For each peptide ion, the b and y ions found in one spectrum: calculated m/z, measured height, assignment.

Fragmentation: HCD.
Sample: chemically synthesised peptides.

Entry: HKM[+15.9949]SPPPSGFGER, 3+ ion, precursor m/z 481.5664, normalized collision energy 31
175.1190	111	y1
250.6179	14	b4^2+
266.1612	25	b2
299.1443	324	b5^2+
304.1616	34	y2
347.6707	330	b6^2+
361.1830	59	y3
375.1825	33	y7^2+
396.1971	57	b7^2+
413.1966	9	b3
423.7089	128	y8^2+
439.7131	26	b8^2+
472.2352	77	y9^2+
500.2286	57	b4
508.2514	50	y4
565.2729	176	y5
597.2814	67	b5
652.3049	387	y6
653.3165	101	y12^2+
749.3577	999	y7
846.4105	191	y8
943.4632	9	y9

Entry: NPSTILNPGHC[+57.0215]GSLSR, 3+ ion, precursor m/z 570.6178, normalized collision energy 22
175.1190	39	y1
212.1030	210	b2
299.1350	63	b3
400.1827	30	b4
408.6927	48	y7^2+
437.2034	77	y8^2+
462.2671	65	y4
485.7298	587	y9^2+
513.2667	33	b5
516.2671	56	b10^2+
519.2885	37	y5
542.7513	421	y10^2+
599.2933	999	y11^2+
626.3508	30	b6
655.8353	385	y12^2+
679.3192	91	y6
706.3592	514	y13^2+
740.3937	31	b7
749.8752	496	y14^2+
768.3672	42	b15^2+
970.4523	58	y9

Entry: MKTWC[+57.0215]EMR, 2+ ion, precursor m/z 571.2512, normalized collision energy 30
175.1190	61	y1
260.1427	256	b2
306.1594	112	y2
361.1904	73	b3
435.2020	28	y3
505.7310	184	y7^2+
595.2327	140	y4
781.3120	317	y5
882.3597	999	y6
1010.4547	101	y7

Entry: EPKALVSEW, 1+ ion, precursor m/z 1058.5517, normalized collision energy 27
205.0972	99	y1
334.1397	45	y2
355.1976	189	b3
421.1718	95	y3
426.2347	436	b4
520.2402	47	y4
539.3188	587	b5
633.3243	53	y5
638.3872	999	b6
704.3614	67	y6
725.4192	376	b7
832.4564	558	y7
854.4618	657	b8
929.5091	730	y8

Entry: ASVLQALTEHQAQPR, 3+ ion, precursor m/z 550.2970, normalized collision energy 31
159.0764	141	b2
175.1190	73	y1
258.1448	183	b3
272.1717	158	y2
368.6961	91	y6^2+
371.2289	77	b4
400.2303	65	y3
433.2174	29	y7^2+
471.2674	127	y4
483.7412	165	y8^2+
540.2833	226	y9^2+
575.8018	647	y10^2+
599.3260	167	y5
639.8311	571	y11^2+
696.3731	999	y12^2+
736.3849	174	y6
745.9073	279	y13^2+
789.4233	85	y14^2+
865.4275	116	y7
966.4752	176	y8
1079.5592	59	y9
1150.5963	78	y10

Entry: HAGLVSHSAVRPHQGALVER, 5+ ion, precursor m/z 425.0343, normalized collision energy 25
175.1190	198	y1
202.1186	108	y3^2+
209.1033	57	b2
258.6606	57	y4^2+
266.1248	52	b3
304.1616	528	y2
351.6877	62	b7^2+
379.2088	118	b4
386.7192	56	y7^2+
403.2299	907	y3
450.5777	221	b13^3+
493.2639	115	b14^3+
503.7751	58	y9^2+
512.2711	740	b15^3+
516.3140	356	y4
519.6183	115	y14^3+
535.9501	999	b16^3+
558.3071	114	b11^2+
573.6448	195	b17^3+
638.3536	63	y18^3+
644.3726	115	y6
675.3629	74	b13^2+

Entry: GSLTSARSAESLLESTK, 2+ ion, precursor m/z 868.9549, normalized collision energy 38
145.0608	27	b2
147.1128	766	y1
248.1605	703	y2
258.1448	84	b3
335.1925	976	y3
359.1925	110	b4
416.2196	19	b9^2+
446.2245	350	b5
464.2351	430	y4
480.7409	67	b10^2+
517.2617	14	b6
524.2569	149	b11^2+
577.3192	232	y5
580.7990	59	b12^2+
637.3409	22	b13^2+
673.3628	115	b7
689.8622	16	y13^2+
690.4033	56	y6
740.3861	60	y14^2+
760.3948	62	b8
777.4352	102	y7
831.4319	104	b9
906.4778	19	y8
960.4745	465	b10
977.5150	48	y9
1047.5065	804	b11
1064.5470	62	y10
1160.5906	999	b12
1273.6747	428	b13
1378.7173	46	y13
1402.7173	453	b14
1479.7649	48	y14
1489.7493	116	b15

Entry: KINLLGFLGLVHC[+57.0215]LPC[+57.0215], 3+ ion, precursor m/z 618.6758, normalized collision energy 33
179.0485	565	y1
242.1863	27	b2
276.1013	999	y2
469.3133	36	b4
582.3973	31	b5
639.4188	85	b6
653.4057	158	b12^2+
733.4210	316	b13^2+
786.4872	134	b7
789.9631	125	b14^2+
899.5713	23	b8
955.4488	49	y8
956.5928	22	b9
1069.6769	36	b10
1168.7452	86	b11

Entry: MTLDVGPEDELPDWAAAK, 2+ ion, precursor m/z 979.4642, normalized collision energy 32
147.1128	114	y1
218.1499	71	y2
233.0954	350	b2
289.1870	113	y3
360.2242	95	y4
461.2065	602	b4
546.3035	292	y5
671.3197	143	y12^2+
758.3832	999	y7
871.4672	294	y8
1000.5098	137	y9
1115.5367	371	y10
1341.6321	433	y12
1398.6536	796	y13
1497.7220	93	y14

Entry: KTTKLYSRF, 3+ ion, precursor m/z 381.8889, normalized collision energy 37
166.0863	28	y1
230.1499	234	b2
286.6450	4	y4^2+
322.1874	47	y2
331.1976	59	b3
407.2345	36	y6^2+
409.2194	478	y3
457.7584	13	y7^2+
459.2926	35	b4
508.2822	14	y8^2+
572.2827	999	y4
685.3668	692	y5
813.4617	184	y6
914.5094	23	y7

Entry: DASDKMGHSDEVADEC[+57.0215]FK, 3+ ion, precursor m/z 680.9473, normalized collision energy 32
147.1128	217	y1
187.0713	693	b2
274.1034	132	b3
294.1812	302	y2
389.1303	39	b4
421.6767	253	b8^2+
454.2119	326	y3
465.1927	169	b9^2+
522.7062	349	b10^2+
583.2545	367	y4
587.2275	479	b11^2+
636.7617	111	b12^2+
648.2657	34	b6
668.7773	58	y11^2+
672.2803	122	b13^2+
698.2814	415	y5
705.2872	105	b7
729.7937	119	b14^2+
762.8083	39	y13^2+
769.3185	999	y6
794.3150	51	b15^2+
826.8558	128	y14^2+
842.3461	164	b8
868.3869	397	y7
884.3693	194	y15^2+
927.8853	477	y16^2+
929.3782	43	b9
997.4295	203	y8
1112.4564	222	y9
1199.4885	353	y10

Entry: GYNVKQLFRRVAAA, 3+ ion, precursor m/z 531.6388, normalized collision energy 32
161.0921	30	y2
221.0921	96	b2
335.1350	74	b3
395.7378	16	y7^2+
452.2798	15	y8^2+
516.3091	115	y9^2+
580.3566	491	y10^2+
629.8907	383	y11^2+
686.9122	999	y12^2+
690.3569	12	b6